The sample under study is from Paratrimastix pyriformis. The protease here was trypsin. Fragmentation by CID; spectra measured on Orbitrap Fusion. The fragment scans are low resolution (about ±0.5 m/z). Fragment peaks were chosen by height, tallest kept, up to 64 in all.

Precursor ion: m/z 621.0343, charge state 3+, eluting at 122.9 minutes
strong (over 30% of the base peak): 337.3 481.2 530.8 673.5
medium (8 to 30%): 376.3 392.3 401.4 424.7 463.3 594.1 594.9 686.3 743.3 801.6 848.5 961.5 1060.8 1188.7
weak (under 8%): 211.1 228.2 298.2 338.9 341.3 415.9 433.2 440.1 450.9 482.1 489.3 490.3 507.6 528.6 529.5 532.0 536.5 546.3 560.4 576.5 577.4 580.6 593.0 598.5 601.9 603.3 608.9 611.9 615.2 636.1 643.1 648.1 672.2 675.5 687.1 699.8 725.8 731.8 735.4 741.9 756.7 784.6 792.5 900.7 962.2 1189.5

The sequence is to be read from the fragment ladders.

The precursor sits at m/z 621.0343 with charge 3+, so the neutral mass is 1860.081 Da.

y series, read from the C-terminus, starting from water plus a proton (19.018):
y1 376.3: +357.3 = K(+229.16)
y2 463.3: +87.0 = S
y3 576.5: +113.2 = L/I
y4 673.5: +97.0 = P
y5 801.6: +128.1 = Q
y6 900.7: +99.1 = V
Final y -> MH+: 960.4 = an unread stretch

b ladder (N-terminus first), start = proton (1.007):
b? 735.4: +734.4 = an unread stretch
b? 848.5: +113.1 = L/I
b? 961.5: +113.0 = L/I
b? 1060.8: +99.3 = V
b? 1188.7: +127.9 = Q

Combined: <734.4>LLVQPLSK(tmt). These steps give only the mass of each gap. Mass does not tell L from I, so L stands for either.

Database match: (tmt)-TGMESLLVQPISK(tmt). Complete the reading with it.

Gap 734.4 -> (tmt)-TGMES (734.347)
The whole peptide comes to 1860.080 Da, against 1860.081 measured.

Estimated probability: 99%
Explained peaks:
* 376.3 = y1 +K(tmt)
* 463.3 = y2 +S
* 576.5 = y3 +I
* 673.5 = y4 +P
* 337.3 = y4 2+
* 801.6 = y5 +Q
* 401.4 = y5 2+
* 900.7 = y6 +V
* 450.9 = y6 2+
* 735.4 = b5
* 848.5 = b6 +L
* 424.7 = b6 2+
* 961.5 = b7 +L
* 481.2 = b7 2+
* 1060.8 = b8 +V
* 530.8 = b8 2+
* 1188.7 = b9 +Q
* 594.9 = b9 2+
* 743.3 = b12 2+ +PIS